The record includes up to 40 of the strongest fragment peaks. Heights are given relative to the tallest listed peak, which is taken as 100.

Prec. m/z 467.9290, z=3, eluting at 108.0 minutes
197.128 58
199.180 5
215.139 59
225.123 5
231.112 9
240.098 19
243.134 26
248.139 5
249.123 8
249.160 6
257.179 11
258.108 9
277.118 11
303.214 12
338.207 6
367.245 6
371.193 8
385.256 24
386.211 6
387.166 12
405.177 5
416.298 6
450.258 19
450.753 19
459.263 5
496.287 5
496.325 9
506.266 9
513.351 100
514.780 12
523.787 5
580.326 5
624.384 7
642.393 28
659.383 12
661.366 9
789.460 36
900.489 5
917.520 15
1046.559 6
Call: EILEQFEPIRK (prob. 0.99)
Modifications: none
Formula: C64H104N16O19
Theoretical neutral mass: 1400.7664 Da
Mass error: -0.9 ppm
Intensity explained: 77%
From protein: Maltokinase (treS, Q8KAR7)
Protein's organism: Chlorobaculum tepidum
Observed mass: 1400.765 Da
Stretches of unproven order: E1-I2, R10-K11
Ions assigned:
- 513.351: y4+
- 215.139: a2+
- 789.460: y6+
- 642.393: y5+
- 243.134: b2+
- 450.753: y7-NH3++
- 450.258: y7-H2O++
- 240.098: int. EQ-H2O
- 917.520: y7+
- 514.780: y8-H2O++
- 303.214: y2+
- 387.166: int. EQF-H2O
- 257.179: y4++
- 277.118: int. FE
- 258.108: int. EQ
- 496.325: y4-NH3+
- 371.193: int. LEQ
- 249.123: int. FE-CO
- 624.384: y5-H2O+
- 416.298: y3+
- 338.207: b3-H2O+
- 367.245: int. PIR
- 1046.559: y8+
- 459.263: y7++
- 580.326: y9++
- 405.177: int. EQF
- 900.489: y7-NH3+
- 225.123: b2-H2O+
- 523.787: y8++
- 496.287: int. EPIR

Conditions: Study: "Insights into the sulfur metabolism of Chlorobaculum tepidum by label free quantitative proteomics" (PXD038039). The sample derives from Chlorobaculum tepidum TLS. Experimental condition: material: whole cell lysate; time: 20 hours post incubation. Protein cleavage by trypsin. The data were collected using HCD fragmentation.